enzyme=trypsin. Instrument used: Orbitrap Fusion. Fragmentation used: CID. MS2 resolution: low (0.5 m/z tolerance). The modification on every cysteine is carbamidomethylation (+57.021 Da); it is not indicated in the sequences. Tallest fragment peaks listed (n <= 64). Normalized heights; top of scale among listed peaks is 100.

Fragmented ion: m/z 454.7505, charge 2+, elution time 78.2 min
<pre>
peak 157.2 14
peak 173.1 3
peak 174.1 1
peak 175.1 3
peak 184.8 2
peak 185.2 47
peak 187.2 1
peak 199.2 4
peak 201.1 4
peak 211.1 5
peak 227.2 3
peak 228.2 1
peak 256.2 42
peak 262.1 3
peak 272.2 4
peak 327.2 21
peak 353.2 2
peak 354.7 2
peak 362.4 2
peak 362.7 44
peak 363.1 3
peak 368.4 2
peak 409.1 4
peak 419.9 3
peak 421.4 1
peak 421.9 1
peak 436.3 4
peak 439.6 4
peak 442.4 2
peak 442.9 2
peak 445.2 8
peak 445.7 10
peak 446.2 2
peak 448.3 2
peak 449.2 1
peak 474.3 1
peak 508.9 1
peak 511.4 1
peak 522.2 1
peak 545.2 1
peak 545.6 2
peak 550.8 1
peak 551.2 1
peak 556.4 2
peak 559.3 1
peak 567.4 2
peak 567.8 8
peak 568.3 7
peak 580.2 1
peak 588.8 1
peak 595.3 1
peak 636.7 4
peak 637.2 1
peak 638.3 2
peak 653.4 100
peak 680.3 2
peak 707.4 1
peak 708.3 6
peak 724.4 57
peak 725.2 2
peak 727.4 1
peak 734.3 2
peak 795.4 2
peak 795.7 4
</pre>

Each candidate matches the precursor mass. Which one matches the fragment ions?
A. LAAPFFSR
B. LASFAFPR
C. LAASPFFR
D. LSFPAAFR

A: LAAPFFSR. Matched b and y ions by option: 13 for A, 8 for B, 9 for C and 7 for D.

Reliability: 99%
Assignments: y1+ at 175.1, y2+ at 262.1, y3+ at 409.1, y4+ at 556.4, y5+ at 653.4, y5++ at 327.2, y6+ at 724.4, y6++ at 362.7, y7+ at 795.4, b2+ at 185.2, b3+ at 256.2, a2+ at 157.2, precursor-H2O++ at 445.7, y6+ isotope at 725.2